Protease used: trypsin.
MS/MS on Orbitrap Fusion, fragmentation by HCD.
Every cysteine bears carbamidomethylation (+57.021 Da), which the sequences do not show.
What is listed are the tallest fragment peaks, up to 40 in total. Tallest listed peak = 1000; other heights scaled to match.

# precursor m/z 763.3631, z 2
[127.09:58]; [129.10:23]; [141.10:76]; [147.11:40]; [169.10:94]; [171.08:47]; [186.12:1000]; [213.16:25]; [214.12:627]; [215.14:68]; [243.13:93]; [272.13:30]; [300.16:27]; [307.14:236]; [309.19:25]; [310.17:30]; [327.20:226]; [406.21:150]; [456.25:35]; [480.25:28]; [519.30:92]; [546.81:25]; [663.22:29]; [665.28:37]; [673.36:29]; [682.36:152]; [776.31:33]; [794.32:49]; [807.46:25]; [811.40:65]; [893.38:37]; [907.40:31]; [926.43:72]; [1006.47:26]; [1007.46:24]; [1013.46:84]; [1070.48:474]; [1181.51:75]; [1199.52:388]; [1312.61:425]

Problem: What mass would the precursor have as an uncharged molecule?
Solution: 1524.712 Da, which is the difference m/z − 1.00728 multiplied by 2.

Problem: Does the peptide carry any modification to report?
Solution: No, there is none to report.

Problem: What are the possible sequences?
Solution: {"NVLEGSDEYLVCK": "99%"}

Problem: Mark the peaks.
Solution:
147.11: y1
307.14: y2
406.21: y3
519.30: y4
682.36: y5
811.40: y6
926.43: y7
1013.46: y8
1070.48: y9
1199.52: y10
1312.61: y11
214.12: b2
327.20: b3
456.25: b4
129.10: y1-H2O
1181.51: y10-H2O
309.19: b3-H2O
310.17: b3-NH3
186.12: a2
213.16: int. VL
243.13: int. LE
300.16: int. LEG

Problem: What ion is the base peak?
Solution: m/z 186.12 = a2; the first 2 residues (NV), charge 1+, minus CO.

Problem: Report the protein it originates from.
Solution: Igh-6 protein (Igh-6, Q569B3), residues 219 to 231 (other genes whose proteins hold it: 2).